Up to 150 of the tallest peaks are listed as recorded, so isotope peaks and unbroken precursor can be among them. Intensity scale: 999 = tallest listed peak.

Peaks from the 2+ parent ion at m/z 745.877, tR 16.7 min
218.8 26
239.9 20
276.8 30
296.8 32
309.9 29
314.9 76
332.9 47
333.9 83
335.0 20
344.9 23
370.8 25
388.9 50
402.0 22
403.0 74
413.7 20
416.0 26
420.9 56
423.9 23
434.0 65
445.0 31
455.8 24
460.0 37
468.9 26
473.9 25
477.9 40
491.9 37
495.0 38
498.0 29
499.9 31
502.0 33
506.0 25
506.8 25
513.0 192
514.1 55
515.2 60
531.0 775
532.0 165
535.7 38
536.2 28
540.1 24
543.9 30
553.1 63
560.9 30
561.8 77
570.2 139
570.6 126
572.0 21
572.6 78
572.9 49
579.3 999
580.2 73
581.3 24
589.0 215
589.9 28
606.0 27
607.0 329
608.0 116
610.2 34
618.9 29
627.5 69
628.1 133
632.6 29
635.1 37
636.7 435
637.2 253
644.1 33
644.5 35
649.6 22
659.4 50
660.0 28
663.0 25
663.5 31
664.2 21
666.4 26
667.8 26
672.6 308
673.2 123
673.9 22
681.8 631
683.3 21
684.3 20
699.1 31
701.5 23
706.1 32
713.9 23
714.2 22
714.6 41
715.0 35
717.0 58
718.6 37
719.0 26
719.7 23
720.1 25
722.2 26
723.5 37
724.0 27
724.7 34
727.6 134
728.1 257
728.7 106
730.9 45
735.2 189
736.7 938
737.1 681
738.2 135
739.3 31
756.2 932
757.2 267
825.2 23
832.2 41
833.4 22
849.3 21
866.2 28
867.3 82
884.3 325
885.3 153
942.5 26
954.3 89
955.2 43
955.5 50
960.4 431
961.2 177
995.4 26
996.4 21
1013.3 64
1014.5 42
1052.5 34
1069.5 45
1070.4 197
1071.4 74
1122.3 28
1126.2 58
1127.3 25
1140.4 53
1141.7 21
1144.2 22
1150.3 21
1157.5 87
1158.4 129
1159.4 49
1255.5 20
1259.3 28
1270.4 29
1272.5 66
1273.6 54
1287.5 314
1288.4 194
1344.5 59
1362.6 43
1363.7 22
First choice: FADSGEKPKPTEGK - 0.99
Molecular formula: C65H103N17O23
Explained intensity: 61%
Bond coverage: 12 of 13
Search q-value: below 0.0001
Residues whose order the peaks leave open: F1-A2
Marked peaks:
218.8 b2
332.9 y3
333.9 b3
403.0 b4-H2O
416.0 y4-H2O
434.0 y4
460.0 b5-H2O
477.9 b5
513.0 y5-H2O
531.0 y5
532.0 y5 M+1
570.2 y11-H2O(2+)
579.3 y11(2+)
589.0 b6-H2O
589.9 b6-H2O M+1
607.0 b6
608.0 b6 M+1
636.7 y12(2+)
672.6 y13(2+) or b13(2+)
735.2 b7
736.7 precursor-H2O(2+)
756.2 y7
757.2 y7 M+1
832.2 b8
867.3 y8-NH3
884.3 y8
885.3 y8 M+1
960.4 b9
961.2 b9 M+1
995.4 y9-H2O
1013.3 y9
1014.5 y9 M+1
1070.4 y10
1071.4 y10 M+1
1157.5 y11
1158.4 b11
1159.4 b11 M+1
1270.4 b12-NH3
1272.5 y12
1273.6 y12 M+1
1287.5 b12
1288.4 b12 M+1
1344.5 b13

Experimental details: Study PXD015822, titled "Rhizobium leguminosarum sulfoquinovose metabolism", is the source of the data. Sample species: Rhizobium cf. leguminosarum. Digestion: trypsin. MS instrument: LTQ Orbitrap Elite | fragmentation: CID. Fragment m/z values are accurate only to about 0.5.